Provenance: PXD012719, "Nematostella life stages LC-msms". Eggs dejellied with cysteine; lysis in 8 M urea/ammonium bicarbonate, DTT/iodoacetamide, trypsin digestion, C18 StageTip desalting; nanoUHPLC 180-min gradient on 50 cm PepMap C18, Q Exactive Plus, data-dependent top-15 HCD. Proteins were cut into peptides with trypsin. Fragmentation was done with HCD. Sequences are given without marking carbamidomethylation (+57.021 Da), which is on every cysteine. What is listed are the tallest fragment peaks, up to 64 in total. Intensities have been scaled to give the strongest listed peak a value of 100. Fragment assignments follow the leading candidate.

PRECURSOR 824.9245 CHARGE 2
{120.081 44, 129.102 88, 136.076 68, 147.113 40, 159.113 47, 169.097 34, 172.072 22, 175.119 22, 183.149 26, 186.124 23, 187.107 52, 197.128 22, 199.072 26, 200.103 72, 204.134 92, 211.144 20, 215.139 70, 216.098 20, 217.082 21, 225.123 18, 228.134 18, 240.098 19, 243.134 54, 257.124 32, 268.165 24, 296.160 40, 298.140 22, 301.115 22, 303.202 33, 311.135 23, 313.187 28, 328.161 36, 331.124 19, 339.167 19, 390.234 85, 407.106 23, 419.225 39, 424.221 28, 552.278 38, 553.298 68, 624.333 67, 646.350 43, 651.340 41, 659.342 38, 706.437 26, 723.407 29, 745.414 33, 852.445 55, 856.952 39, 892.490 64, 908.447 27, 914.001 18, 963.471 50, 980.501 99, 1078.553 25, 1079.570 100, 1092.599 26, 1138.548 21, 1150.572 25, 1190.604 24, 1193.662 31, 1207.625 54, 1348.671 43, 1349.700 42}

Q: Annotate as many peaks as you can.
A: y1-H2O 129.102; Y immonium 136.076; y1 147.113; y2-H2O 186.124; y2-NH3 187.107; int AQ 200.103; y2 204.134; a2 215.139; b2-H2O 225.123; int QV 228.134; b2 243.134; int QQ 257.124; b3-H2O 296.160; y3 303.202; int LAQ 313.187; int AQQ 328.161; y4 390.234; b4-H2O 424.221; b5-H2O 552.278; y5 553.298; y6 624.333; b6-H2O 651.340; y12-H2O^2 659.342; y7 723.407; y8 852.445; b8-H2O 908.447; y9-NH3 963.471; y9 980.501; b10-H2O 1078.553; y10 1079.570; y11-NH3 1190.604; y11 1207.625

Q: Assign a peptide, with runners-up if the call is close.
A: ELAQQVQEVAYSVGK, probability 90%